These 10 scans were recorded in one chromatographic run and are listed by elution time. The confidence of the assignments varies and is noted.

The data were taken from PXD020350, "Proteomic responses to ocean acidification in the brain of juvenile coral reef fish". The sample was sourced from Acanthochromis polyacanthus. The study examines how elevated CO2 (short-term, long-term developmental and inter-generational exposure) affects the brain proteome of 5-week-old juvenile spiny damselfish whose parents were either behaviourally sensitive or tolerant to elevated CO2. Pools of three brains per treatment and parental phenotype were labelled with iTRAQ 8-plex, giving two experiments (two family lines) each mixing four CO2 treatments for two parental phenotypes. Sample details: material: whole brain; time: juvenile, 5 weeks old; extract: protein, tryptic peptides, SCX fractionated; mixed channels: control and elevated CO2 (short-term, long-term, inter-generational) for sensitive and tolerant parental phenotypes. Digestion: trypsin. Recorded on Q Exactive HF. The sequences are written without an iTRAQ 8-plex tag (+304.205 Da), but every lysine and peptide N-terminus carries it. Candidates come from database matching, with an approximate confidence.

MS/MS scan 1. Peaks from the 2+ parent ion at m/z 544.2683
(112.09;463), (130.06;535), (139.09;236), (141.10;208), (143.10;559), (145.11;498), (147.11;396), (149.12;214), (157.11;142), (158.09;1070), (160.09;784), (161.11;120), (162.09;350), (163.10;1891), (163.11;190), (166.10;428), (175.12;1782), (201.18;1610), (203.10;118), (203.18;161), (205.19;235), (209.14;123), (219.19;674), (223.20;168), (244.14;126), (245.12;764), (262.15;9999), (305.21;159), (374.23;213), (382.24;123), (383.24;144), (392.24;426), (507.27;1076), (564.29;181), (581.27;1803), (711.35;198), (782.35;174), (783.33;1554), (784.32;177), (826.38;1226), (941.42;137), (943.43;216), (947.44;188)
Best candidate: SDGFDSR (0.85)
PTMs: only the fixed ones
Elemental formula: C38[13C]7H70N13[15N]O17
Calculated monoisotopic mass: 1086.5249 Da
Intensity explained: 61%
Peaks accounted for: y1+ 175.12 | y2+ 262.15 | y5+ 581.27 | b1+ 392.24 | b2+ 507.27 | b3+ 564.29 | b4+ 711.35 | b5+ 826.38 | y1-H2O+ 157.11 | y1-NH3+ 158.09 | y2-H2O+ 244.14 | y2-NH3+ 245.12 | imm R-NH3 112.09 | whole tag 305.21

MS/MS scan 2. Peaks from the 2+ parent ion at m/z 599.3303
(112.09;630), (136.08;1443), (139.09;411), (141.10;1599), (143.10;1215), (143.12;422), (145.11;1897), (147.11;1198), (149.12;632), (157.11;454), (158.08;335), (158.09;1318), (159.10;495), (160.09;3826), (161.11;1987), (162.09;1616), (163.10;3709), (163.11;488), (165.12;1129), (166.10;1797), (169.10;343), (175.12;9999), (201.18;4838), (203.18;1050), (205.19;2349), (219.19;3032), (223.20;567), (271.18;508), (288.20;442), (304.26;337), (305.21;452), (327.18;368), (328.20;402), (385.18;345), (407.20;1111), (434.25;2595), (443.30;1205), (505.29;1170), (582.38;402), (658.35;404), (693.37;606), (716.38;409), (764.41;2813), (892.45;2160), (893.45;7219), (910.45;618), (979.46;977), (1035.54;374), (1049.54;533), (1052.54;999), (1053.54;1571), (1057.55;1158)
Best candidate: unidentified

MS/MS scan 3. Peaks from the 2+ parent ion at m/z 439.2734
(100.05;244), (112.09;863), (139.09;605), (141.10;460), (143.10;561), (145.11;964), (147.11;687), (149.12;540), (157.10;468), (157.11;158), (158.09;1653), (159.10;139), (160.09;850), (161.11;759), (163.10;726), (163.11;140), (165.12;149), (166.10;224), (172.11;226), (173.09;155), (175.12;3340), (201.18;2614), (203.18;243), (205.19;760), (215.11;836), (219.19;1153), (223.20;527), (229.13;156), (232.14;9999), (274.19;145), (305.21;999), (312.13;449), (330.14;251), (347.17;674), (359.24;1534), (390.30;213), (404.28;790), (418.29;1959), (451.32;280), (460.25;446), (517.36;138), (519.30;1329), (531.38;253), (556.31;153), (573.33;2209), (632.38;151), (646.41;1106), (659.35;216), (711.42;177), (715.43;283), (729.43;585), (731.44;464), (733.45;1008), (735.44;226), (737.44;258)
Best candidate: no confident match

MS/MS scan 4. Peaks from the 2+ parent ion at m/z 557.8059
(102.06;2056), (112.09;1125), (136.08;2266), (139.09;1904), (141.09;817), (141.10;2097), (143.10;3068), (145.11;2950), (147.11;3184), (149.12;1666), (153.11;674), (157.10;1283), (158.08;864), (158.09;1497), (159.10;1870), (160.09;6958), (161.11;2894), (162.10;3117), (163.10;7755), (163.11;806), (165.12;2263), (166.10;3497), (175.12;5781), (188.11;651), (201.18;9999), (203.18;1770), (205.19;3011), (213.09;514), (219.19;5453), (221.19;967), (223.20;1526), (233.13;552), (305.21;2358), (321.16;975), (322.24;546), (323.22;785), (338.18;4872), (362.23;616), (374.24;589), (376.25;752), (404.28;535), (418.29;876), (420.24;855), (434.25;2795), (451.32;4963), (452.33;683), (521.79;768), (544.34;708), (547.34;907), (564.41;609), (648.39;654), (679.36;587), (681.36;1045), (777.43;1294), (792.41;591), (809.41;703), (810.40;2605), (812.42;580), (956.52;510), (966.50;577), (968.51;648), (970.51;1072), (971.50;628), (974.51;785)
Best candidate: none found

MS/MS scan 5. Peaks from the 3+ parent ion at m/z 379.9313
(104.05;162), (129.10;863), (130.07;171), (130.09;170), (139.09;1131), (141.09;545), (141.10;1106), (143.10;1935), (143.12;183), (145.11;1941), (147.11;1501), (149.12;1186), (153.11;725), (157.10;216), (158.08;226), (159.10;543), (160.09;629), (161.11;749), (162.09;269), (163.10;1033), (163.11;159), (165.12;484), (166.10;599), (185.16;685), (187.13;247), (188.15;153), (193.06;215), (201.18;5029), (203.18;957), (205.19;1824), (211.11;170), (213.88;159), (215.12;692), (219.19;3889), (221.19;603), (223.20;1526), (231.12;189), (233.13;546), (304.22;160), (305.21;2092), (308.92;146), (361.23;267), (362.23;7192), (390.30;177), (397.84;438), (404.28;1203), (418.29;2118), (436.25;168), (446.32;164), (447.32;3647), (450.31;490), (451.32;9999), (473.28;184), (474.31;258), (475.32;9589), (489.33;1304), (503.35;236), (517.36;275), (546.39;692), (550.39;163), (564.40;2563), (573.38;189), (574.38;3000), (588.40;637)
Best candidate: unidentified

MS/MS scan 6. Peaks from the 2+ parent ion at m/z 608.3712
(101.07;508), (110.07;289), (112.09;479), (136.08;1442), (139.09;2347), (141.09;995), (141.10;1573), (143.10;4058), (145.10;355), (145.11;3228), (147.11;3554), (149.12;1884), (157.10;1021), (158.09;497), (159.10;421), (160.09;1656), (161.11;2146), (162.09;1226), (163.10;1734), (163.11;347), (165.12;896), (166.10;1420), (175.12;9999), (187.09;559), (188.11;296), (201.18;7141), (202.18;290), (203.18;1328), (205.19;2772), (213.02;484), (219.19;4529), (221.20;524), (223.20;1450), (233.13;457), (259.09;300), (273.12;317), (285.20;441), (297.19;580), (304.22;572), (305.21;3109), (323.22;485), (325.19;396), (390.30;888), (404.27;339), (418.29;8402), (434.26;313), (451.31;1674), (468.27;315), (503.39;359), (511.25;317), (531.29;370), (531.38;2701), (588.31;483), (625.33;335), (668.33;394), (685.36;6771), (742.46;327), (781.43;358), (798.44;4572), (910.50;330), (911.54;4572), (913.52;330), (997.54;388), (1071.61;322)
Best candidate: no reliable match

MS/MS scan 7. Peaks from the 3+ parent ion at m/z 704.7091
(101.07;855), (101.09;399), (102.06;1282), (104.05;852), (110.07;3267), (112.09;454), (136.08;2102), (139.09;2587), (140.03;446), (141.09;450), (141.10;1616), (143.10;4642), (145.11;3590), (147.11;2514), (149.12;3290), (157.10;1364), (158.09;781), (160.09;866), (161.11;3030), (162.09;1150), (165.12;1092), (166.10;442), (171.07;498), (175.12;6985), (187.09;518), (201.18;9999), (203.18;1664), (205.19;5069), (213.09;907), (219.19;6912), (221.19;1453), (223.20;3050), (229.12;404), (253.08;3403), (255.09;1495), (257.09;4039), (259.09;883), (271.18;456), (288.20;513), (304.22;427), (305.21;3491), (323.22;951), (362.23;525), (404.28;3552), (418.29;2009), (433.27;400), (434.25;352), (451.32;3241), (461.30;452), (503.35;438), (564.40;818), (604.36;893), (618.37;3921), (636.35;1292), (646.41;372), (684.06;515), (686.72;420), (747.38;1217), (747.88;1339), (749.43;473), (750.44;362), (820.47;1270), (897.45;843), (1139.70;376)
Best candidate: not identified

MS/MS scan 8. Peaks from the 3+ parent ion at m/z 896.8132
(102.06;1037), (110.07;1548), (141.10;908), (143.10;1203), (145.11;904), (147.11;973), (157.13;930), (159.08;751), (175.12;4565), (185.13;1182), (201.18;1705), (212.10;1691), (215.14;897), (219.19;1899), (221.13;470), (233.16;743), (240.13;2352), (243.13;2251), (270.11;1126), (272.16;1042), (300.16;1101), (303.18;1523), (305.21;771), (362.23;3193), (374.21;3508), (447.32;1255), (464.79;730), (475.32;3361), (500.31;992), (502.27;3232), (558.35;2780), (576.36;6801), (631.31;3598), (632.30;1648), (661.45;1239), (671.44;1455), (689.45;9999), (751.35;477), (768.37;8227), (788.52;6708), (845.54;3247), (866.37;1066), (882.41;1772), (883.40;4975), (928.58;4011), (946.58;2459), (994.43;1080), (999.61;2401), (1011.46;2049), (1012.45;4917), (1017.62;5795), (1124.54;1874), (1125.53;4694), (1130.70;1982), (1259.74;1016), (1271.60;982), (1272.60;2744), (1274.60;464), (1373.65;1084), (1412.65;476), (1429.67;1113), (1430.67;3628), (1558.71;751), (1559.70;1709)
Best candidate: not identified

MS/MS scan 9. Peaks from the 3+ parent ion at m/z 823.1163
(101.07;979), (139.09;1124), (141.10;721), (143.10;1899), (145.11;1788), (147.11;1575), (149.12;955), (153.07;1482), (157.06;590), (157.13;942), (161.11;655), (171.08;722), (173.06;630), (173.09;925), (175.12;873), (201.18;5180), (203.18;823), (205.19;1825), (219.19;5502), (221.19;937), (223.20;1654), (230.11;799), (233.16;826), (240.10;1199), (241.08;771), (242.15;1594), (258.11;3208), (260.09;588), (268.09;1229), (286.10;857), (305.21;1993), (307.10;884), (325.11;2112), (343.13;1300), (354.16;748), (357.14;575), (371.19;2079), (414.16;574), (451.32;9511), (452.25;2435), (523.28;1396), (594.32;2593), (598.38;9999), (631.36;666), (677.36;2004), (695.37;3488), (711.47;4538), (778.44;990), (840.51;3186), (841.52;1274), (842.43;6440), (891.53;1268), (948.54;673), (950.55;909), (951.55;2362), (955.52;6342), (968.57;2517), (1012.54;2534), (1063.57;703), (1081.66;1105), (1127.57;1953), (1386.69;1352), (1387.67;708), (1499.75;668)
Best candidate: none found
Several fragments fit a peptide of similar m/z: M[Oxidation]AATFIGNSTAIQELFK [z=3] - y1+ 451.32 | b2+ 523.28 | b3+ 594.32 | y2+ 598.38 | b4+ 695.37 | y3+ 711.47 | y4+ 840.51 | b5+ 842.43 | b6+ 955.52 | y5+ 968.57 | b7+ 1012.54 | y6+ 1081.66

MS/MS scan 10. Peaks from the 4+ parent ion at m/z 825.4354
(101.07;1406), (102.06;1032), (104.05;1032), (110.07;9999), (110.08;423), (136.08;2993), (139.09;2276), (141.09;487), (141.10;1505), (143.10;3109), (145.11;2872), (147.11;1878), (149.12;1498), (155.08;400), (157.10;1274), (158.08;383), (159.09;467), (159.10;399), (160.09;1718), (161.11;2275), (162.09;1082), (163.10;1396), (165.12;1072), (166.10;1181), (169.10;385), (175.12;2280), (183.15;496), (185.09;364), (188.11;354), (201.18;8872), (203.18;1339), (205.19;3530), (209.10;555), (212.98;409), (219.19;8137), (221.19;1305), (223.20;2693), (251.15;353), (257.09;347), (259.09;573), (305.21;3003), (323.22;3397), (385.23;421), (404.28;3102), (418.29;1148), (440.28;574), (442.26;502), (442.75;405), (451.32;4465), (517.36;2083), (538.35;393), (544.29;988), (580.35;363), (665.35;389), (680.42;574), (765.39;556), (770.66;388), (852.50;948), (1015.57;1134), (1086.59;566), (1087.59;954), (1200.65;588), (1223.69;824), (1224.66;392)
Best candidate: not identified